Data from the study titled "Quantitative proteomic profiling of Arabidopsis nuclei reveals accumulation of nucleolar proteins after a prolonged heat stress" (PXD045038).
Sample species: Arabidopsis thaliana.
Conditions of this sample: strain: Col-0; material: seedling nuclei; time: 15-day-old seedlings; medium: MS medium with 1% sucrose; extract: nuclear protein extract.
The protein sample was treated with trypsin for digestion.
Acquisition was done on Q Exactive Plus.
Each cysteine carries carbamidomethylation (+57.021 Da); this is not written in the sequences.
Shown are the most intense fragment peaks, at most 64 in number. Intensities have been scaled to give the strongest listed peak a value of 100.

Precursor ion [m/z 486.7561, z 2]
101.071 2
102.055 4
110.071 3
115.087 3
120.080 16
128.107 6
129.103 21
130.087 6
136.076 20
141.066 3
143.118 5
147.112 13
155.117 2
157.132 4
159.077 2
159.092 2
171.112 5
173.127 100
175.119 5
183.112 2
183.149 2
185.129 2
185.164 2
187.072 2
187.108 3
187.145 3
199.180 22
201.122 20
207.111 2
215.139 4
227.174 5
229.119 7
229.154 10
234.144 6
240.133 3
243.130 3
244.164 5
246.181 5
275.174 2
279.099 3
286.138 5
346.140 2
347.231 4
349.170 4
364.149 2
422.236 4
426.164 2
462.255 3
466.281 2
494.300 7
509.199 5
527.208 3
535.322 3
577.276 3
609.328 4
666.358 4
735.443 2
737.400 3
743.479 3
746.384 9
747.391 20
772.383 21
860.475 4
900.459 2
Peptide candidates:
1. SIYDFTVK (0.98)
PTMs: none
Molecular formula: C46H69N9O14
Calculated monoisotopic mass: 971.4964 Da
Error: +1.3 ppm
Intensity explained: 57%
Cleavages seen: 6 of 7
Neutral mass: 971.498 Da
Residues the ladder does not order: S1-I2
Matched peaks: 147.112 -> y1, 246.181 -> y2, 347.231 -> y3, 494.300 -> y4, 609.328 -> y5, 772.383 -> y6, 201.122 -> b2, 129.103 -> y1-H2O, 130.087 -> y1-NH3, 229.154 -> y2-NH3, 183.112 -> b2-H2O, 173.127 -> a2, 279.099 -> internal YD, 346.140 -> internal DFT-H2O, 364.149 -> internal DFT, 426.164 -> internal YDF, 120.080 -> imm F, 136.076 -> imm Y
Probable co-eluting peptide: IIGIDIDSK (2+), giving 227.174 -> b2, 234.144 -> y2, 349.170 -> y3, 462.255 -> y4, 747.391 -> y7, 860.475 -> y8